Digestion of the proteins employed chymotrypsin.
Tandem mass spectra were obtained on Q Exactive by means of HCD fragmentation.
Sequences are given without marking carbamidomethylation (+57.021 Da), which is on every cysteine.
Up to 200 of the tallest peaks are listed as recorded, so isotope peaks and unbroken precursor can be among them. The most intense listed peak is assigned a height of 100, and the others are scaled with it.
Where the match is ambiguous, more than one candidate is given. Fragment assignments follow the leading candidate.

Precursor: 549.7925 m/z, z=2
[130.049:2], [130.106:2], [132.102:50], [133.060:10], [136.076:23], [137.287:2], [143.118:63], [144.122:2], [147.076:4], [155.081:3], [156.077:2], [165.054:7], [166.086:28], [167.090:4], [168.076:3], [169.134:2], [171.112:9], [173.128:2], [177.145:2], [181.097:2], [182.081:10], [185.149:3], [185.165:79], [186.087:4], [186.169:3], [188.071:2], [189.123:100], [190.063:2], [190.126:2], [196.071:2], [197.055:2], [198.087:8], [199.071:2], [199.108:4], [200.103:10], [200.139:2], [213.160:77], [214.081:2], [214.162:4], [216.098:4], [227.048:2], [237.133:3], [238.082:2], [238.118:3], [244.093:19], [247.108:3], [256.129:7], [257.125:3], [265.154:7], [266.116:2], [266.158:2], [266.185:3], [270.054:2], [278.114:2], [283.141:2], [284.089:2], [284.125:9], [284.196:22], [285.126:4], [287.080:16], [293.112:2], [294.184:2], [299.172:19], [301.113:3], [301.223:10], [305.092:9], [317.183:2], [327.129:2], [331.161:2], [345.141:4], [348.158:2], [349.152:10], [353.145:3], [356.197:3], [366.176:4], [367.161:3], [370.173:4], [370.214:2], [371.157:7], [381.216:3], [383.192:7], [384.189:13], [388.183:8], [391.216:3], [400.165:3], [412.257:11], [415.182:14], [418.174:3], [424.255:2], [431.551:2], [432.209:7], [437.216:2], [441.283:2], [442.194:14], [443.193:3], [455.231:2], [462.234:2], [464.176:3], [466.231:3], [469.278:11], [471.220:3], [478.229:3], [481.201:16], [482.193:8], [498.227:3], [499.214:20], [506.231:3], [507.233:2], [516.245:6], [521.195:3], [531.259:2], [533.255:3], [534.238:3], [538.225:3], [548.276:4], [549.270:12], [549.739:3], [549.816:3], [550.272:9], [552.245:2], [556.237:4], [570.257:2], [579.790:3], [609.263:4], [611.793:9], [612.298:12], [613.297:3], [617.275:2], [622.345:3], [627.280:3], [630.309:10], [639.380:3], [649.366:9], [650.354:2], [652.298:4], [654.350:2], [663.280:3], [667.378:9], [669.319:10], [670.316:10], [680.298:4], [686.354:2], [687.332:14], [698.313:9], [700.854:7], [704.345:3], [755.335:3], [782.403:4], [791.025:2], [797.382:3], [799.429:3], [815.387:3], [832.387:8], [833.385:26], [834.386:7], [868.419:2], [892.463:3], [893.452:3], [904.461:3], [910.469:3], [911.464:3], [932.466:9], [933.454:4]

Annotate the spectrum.
132.10 is y1 +L; 189.12 is y2 +G; 317.18 is y3 +Q; 432.21 is y4 +N[Deamidated]; 533.26 is y5 +T; 630.31 is y6 +P; 687.33 is y7 +G; 815.39 is y8 +Q; 213.16 is b2 +IV; 284.20 is b3 +A; 412.26 is b4 +Q; 469.28 is b5 +G; 667.38 is b7 +PT; 782.40 is b8 +N[Deamidated]; 910.47 is b9 +Q; 171.11 is y2-H2O; 299.17 is y3-H2O; 415.18 is y4-NH3; 612.30 is y6-H2O; 669.32 is y7-H2O; 797.38 is y8-H2O; 868.42 is y9-H2O; 266.19 is b3-H2O; 649.37 is b7-H2O; 650.35 is b7-NH3; 185.17 is a2; 441.28 is a5; 639.38 is a7; 155.08 is internal-GP; 181.10 is internal-PT-H2O; 186.09 is internal-QG; 199.11 is internal-PT; 200.10 is internal-AQ; 216.10 is internal-N[Deamidated]Q-CO; 238.12 is internal-GPT-H2O; 244.09 is internal-N[Deamidated]Q; 256.13 is internal-GPT; 257.13 is internal-AQG; 283.14 is internal-QGP; 301.11 is internal-N[Deamidated]QG; 327.13 is internal-TN[Deamidated]Q-H2O; 345.14 is internal-TN[Deamidated]Q; 371.16 is internal-GPTN[Deamidated]; 384.19 is internal-QGPT; 442.19 is internal-PTN[Deamidated]Q; 499.21 is internal-PTN[Deamidated]QG; 186.17 is a2 isotope; 190.13 is y2 isotope; 214.16 is b2 isotope; 443.19 is internal-PTN[Deamidated]Q isotope; 613.30 is y6-H2O isotope; 911.46 is b9 isotope

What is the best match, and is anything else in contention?
IVAQGPTN[Deamidated]QGL
Conf.: 0.98

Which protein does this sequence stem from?
ADAMTS-like protein 2 (Adamtsl2, Q7TSK7), residues 300 to 310.

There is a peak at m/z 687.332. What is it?
The ion observed at m/z 687.332 is y7. It represents the last 7 residues (GPTNQGL), charge 1+.

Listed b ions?
b2, b3, b4, b5, b7, b8 and b9.